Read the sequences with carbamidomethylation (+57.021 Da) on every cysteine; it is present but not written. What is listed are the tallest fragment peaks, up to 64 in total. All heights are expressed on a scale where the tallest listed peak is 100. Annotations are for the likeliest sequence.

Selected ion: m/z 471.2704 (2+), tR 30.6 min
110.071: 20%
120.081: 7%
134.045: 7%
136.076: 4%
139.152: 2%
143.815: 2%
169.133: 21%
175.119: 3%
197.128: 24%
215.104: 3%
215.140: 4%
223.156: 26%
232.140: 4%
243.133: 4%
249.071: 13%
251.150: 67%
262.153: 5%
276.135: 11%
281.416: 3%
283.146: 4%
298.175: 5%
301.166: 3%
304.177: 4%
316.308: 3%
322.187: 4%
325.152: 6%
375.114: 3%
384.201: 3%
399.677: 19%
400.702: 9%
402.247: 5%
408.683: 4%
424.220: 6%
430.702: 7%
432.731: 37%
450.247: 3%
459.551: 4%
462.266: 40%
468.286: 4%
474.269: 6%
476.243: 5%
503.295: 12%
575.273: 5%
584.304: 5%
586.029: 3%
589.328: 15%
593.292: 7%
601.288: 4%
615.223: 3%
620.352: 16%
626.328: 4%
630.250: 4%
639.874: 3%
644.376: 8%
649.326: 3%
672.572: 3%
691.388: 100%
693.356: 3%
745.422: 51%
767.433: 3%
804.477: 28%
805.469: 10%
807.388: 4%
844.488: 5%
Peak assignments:
110.071 immonium H
120.081 immonium F
175.119 y(1)
223.156 a(2)
251.150 b(2)
276.135 internal-QF
304.177 b(3)-H2O
322.187 b(3)
450.247 y(3)
462.266 precursor-H2O²⁺
620.352 b(6)
691.388 y(6)
804.477 y(7)
Putative peptide: HLAGLQFR 98%
Monoisotopic mass: 940.5243 Da
Precursor mass error: +2.1 ppm
Explained intensity: 46%
Cleavages seen: 6 of 7

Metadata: Experimental condition: run type: standard. Ion dissociation was performed by HCD. The sample consists of synthetic peptides.